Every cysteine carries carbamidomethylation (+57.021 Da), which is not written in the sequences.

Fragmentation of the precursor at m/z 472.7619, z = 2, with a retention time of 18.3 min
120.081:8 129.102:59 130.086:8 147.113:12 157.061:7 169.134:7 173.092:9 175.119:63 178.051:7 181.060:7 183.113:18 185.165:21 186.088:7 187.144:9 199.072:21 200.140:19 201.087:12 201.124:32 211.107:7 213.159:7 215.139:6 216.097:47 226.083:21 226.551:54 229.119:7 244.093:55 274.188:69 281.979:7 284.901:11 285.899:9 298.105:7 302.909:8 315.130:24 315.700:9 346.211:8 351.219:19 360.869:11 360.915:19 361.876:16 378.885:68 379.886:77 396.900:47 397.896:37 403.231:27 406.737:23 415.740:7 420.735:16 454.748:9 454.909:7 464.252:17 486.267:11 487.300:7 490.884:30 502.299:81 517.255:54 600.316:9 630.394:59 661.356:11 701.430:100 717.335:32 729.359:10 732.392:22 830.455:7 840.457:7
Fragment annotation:
175.119 → y1 +R
274.188 → y2 +V
403.231 → y3 +E
502.299 → y4 +V
630.394 → y5 +K
315.700 → y5++
701.430 → y6 +A
351.219 → y6++
415.740 → y7++ +E
244.093 → b2 +NE
315.130 → b3 +A
406.737 → y7-H2O++
226.083 → b2-H2O
298.105 → b3-NH3
216.097 → a2
464.252 → parent-NH3++
173.092 → internal EA-CO
200.140 → internal AK
201.087 → internal EA
201.124 → internal VE-CO
211.107 → internal VE-H2O
229.119 → internal VE
Candidate peptides:
  NEAKVEVR | very high
PTMs: none
Mass error: +0.6 ppm
Intensity explained: 47%
Bonds covered: 7 of 7
Measured neutral mass: 943.509 Da
Termini: one end was not made by the enzyme
Residues whose order the peaks leave open: none

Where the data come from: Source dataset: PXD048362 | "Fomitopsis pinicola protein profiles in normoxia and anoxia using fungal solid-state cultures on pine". Sample organism: Fomitopsis pinicola. The peptides result from digestion with trypsin. For these measurements the instrument was Orbitrap Exploris 480.